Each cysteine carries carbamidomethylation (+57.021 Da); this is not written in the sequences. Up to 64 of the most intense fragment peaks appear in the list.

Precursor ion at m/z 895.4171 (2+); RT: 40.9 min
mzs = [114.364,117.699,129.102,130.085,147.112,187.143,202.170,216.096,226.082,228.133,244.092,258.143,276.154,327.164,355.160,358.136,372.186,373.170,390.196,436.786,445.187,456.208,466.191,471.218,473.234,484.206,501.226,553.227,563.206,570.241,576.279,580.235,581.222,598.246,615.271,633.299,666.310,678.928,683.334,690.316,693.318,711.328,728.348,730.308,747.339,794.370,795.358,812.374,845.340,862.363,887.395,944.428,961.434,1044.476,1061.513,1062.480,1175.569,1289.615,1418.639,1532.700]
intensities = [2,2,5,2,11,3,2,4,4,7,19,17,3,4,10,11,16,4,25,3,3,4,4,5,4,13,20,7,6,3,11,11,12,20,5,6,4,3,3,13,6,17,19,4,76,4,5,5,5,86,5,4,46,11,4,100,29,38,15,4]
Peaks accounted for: 129.102 = y1-H2O, 130.085 = y1-NH3, 147.112 = y1, 216.096 = NE-CO internal, 226.082 = NE-H2O internal, 228.133 = LN internal, 244.092 = NE internal, 258.143 = b3, 276.154 = y2, 355.160 = b4-NH3, 358.136 = NEN internal, 372.186 = b4, 373.170 = y3-NH3, 390.196 = y3, 471.218 = LNEN internal, 473.234 = a5, 484.206 = b5-NH3, 501.226 = b5, 576.279 = y4, 598.246 = b6-NH3, 615.271 = b6, 633.299 = y5, 690.316 = y6, 711.328 = b7-NH3, 728.348 = b7, 730.308 = y7-NH3, 747.339 = y7, 812.374 = b8-NH3, 845.340 = y8-NH3, 862.363 = y8, 961.434 = y9, 1044.476 = y10-H2O, 1062.480 = y10, 1175.569 = y11, 1289.615 = y12, 1418.639 = y13, 1532.700 = y14
Likeliest peptide: SGLNENLTVN[Deamidated]GGGWNEK
Chance of being right: 0.99
Modifications: deamidation on N10
Formula: C75H116N22O29
Precursor mass error: -4.6 ppm
Explained intensity: 87%
Bond coverage: 14 of 16
Neutral mass: 1788.820 Da
Residues the ladder does not order: S1-L3

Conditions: Sample source (organism): Homo sapiens. For these spectra the fragmentation method was HCD.